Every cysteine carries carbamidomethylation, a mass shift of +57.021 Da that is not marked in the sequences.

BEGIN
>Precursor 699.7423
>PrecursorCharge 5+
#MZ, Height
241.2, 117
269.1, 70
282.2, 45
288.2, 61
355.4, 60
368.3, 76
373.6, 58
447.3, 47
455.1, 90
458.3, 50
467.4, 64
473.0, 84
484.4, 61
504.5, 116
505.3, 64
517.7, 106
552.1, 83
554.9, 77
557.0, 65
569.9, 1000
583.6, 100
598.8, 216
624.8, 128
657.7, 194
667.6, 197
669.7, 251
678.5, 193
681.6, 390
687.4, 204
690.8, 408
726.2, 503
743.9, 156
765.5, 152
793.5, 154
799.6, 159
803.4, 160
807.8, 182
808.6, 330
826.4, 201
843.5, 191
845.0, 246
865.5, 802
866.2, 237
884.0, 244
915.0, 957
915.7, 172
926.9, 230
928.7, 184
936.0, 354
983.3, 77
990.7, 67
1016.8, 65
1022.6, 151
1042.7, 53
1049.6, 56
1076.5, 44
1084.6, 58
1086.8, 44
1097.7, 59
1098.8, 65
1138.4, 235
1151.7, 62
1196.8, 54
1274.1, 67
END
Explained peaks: 288.2 y2 +LR, 690.8 y11 2+, 884.0 y15 2+, 1097.7 y19 2+, 504.5 b4, 843.5 b7 +PEL, 473.0 b8 2+ +T, 743.9 b13 2+, 808.6 b14 2+ +E, 1022.6 b18 2+, 726.2 y12 2+ or y19-H2O 3+, 826.4 b7-NH3 or y14 2+
Ranking:
1) FKEVPELTDEIANELDAEANTVDEYKENLR, probability 0.90
Chemical formula: C151H236N38O57 | From protein: Trigger factor (tig, A6QHK9) | Neutral mass: 3493.675 Da

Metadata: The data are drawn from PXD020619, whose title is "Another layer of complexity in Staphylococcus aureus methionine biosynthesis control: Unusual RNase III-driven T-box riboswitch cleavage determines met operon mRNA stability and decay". Species of origin: Staphylococcus aureus subsp. aureus str. Newman. Digest: trypsin. Low-resolution MS/MS; allow 0.5 m/z on fragment masses.